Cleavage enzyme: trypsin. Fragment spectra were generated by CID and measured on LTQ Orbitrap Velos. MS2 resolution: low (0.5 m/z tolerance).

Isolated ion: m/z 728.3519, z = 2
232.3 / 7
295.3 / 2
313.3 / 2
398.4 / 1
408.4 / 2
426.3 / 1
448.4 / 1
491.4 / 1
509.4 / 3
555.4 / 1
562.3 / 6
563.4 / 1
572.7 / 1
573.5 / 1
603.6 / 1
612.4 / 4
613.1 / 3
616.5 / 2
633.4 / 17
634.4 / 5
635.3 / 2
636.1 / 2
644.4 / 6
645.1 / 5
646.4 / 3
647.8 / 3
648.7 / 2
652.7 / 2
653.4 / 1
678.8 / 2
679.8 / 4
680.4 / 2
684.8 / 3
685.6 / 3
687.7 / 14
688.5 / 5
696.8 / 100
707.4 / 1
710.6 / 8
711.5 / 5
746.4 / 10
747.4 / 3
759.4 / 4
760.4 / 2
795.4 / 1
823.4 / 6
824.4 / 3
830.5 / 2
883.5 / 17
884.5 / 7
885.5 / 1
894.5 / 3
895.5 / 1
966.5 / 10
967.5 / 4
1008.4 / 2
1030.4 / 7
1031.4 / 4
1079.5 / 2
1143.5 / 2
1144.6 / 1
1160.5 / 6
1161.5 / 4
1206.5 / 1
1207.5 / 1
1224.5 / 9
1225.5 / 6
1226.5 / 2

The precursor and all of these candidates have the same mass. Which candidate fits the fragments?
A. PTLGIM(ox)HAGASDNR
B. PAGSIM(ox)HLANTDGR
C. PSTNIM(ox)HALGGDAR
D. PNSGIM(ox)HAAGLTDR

Best fit: B

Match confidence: 0.99
Assigned peaks:
y2: 232.3
y5: 562.3
y5 isotope: 563.4
y6: 633.4
y6 isotope: 634.4
y12++: 644.4
y7: 746.4
y7 isotope: 747.4
b8: 823.4
b8 isotope: 824.4
y8: 883.5
y8 isotope: 884.5
b9: 894.5
b9 isotope: 895.5
y9: 1030.4
y9 isotope: 1031.4
y10: 1143.5
y10 isotope: 1144.6
b12: 1224.5
b12 isotope: 1225.5